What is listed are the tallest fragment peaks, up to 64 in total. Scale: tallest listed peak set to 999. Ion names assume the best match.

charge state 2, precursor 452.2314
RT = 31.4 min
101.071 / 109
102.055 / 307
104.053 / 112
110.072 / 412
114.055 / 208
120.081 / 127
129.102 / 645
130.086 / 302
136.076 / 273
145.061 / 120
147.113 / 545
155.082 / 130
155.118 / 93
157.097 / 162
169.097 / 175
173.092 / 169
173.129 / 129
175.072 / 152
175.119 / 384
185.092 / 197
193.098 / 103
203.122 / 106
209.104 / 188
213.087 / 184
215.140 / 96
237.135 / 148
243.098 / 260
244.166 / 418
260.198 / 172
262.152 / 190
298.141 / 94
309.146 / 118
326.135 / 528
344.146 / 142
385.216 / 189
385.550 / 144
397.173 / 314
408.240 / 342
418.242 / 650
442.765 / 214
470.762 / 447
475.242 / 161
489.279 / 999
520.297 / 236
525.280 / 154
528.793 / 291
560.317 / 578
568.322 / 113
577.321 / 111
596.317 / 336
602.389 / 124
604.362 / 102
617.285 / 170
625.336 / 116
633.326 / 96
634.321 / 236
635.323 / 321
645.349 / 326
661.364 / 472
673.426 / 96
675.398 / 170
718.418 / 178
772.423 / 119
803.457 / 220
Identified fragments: y_1 175.119, y_2 262.152, y_4 418.242, y_5 489.279, y_6 560.317, y_7 661.364, b_1 114.055, b_2 243.098, b_3 344.146, b_3-H2O 326.135, b_4-H2O 397.173, E immonium 102.055
Proposed peptide: [Acetyl]-AETAAGVSR 99%
Modifications: acetylation on the N-terminus | Calculated mass: 902.4458 Da | Precursor mass error: +2.8 ppm | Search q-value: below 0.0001 | Observed mass: 902.448 Da | Residues the ladder does not order: G6-V7

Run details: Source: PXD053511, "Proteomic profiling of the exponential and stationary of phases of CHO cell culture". In terms of species, the sample is from Cricetulus griseus. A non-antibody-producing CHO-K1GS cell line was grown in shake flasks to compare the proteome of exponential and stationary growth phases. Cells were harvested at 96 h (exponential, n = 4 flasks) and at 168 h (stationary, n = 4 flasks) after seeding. Sample details: strain: CHO-K1GS (non-antibody producing); material: cell pellet; medium: CD FortiCHO with 4 mM L-glutamine; treatment: cycloheximide before harvest; dose: 100 µg/ml for 5 min; time: 96 h (exponential phase). Digestion was done with trypsin. Fragmentation was carried out by HCD, with Orbitrap Eclipse as the instrument.